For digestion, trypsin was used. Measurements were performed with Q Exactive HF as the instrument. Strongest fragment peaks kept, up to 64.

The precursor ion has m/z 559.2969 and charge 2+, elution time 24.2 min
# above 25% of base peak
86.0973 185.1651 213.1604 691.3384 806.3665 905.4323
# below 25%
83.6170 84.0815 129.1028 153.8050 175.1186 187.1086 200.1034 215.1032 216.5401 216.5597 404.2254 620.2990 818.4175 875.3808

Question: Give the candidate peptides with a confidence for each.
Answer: LVVDATDTQR [0.99]

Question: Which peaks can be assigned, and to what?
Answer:
86.10 imm. L/I
175.12 y1
185.17 a2
187.11 internal VD-28
213.16 b2
215.10 internal VD
404.23 y3
620.30 y5
691.34 y6
806.37 y7
905.43 y8

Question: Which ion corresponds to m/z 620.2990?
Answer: Peak at m/z 620.2990, assigned y5: the last 5 residues (TDTQR), charge 1+.